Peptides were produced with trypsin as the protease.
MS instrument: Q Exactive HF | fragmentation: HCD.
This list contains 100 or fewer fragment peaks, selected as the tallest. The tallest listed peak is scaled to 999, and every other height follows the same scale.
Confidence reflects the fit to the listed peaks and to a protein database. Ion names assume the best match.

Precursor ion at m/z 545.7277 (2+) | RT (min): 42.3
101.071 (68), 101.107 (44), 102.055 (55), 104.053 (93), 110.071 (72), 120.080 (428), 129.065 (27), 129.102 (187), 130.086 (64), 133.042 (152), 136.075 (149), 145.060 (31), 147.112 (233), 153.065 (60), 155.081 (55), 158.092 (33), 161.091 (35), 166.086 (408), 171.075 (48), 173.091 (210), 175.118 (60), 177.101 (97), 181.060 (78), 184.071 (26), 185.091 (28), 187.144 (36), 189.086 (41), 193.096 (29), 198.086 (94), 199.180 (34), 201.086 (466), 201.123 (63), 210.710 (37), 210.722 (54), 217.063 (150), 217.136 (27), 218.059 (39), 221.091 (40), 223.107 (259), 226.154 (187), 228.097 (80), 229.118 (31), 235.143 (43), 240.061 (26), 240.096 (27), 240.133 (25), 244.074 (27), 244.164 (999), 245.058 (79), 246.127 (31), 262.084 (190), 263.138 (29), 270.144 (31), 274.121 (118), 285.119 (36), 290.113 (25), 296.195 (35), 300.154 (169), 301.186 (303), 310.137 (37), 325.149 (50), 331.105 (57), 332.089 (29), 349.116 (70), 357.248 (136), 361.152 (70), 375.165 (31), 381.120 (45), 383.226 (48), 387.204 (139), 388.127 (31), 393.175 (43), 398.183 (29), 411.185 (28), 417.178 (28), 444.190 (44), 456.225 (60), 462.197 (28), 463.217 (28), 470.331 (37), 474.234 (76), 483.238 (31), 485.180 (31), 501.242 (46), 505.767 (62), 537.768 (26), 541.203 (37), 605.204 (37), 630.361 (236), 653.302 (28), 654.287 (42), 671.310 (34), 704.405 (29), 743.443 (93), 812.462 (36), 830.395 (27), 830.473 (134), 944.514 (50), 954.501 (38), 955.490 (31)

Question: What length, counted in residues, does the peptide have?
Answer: 10 residues in total.

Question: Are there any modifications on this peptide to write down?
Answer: Yes. Mods: carbamidomethylation on C6.

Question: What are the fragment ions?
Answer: 102.06 Imm-E | 120.08 Imm-F | 133.04 Imm-C(cam) | 136.08 Imm-Y | 166.09 y1 | 173.09 a2 | 201.09 b2 | 223.11 y2 | 300.15 b3 | 310.14 y3 | 331.11 C[Carbamidomethyl]TS-H2O internal | 349.12 C[Carbamidomethyl]TS internal | 381.12 YGC[Carbamidomethyl] internal | 393.18 y4-H2O | 411.19 y4 | 463.22 b4

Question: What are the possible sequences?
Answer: AEVYGC[Carbamidomethyl]TSGF [0.99]

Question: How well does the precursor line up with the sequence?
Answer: Calc. m/z 545.7291, error -2.6 ppm.

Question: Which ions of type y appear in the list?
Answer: y1, y2, y3 and y4.

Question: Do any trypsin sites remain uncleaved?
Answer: No.

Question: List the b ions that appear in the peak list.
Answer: b2, b3 and b4.